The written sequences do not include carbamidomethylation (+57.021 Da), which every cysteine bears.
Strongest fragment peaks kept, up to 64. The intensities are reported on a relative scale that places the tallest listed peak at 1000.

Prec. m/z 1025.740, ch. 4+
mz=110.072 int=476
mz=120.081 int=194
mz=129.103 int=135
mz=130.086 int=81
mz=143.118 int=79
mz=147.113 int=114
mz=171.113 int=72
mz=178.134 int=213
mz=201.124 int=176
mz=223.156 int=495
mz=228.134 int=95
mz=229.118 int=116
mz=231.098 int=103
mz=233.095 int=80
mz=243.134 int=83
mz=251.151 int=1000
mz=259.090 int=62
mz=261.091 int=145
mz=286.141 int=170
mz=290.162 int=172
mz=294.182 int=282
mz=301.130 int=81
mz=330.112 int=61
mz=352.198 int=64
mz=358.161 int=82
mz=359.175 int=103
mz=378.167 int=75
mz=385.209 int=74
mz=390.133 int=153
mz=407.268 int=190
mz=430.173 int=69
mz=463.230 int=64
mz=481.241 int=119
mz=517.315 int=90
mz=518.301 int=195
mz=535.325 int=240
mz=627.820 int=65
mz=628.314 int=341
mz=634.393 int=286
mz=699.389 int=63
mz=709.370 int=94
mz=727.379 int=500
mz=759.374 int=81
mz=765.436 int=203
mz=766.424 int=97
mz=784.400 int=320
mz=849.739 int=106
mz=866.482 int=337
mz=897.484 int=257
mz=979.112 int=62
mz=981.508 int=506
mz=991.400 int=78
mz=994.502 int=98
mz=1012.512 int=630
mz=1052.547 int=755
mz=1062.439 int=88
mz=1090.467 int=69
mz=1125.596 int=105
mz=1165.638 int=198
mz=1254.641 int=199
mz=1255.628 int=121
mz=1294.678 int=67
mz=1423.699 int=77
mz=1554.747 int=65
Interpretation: HLTEFVGLDIEMAFNYHYHEVMEEIADTMVQIFK
Probability correct: 99%
Chemical formula: C187H275N43O55S3
Calculated monoisotopic mass: 4098.9206 Da
Matched intensity: 90%
Bond coverage: 22 of 33
Protein's organism: Homo sapiens
Measured neutral mass: 4098.931 Da
Ion assignments:
mz,ion
110.072,immonium H
120.081,immonium F
129.103,y1-H2O+
130.086,y1-NH3+
143.118,GL-CO internal
147.113,y1+
171.113,GL internal
201.124,LD-CO internal
223.156,a2+
228.134,VQ internal
229.118,LD internal
231.098,TE internal
233.095,TM internal
243.134,IE internal
251.151,b2+
261.091,EM internal
286.141,GLD internal
294.182,y2+
301.130,YH internal
352.198,b3+
358.161,DIE internal
359.175,MVQ internal
378.167,TEF internal
385.209,VGLD internal
390.133,MEE internal
407.268,y3+
430.173,YHE internal
463.230,b4-H2O+
481.241,b4+
517.315,y4-H2O+
518.301,y4-NH3+
535.325,y4+
627.820,b11++
628.314,b5+
634.393,y5+
699.389,a6+
709.370,b6-H2O+
727.379,b6+
765.436,y6+
784.400,b7+
866.482,y7+
897.484,b8+
979.112,b24+++
981.508,y8+
994.502,b9-H2O+
1012.512,b9+
1052.547,y9+
1125.596,b10+
1165.638,y10+
1254.641,b11+
1294.678,y11+
1554.747,y13+

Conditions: Source organism: Homo sapiens. For digestion, trypsin was used. Dissociation method: HCD.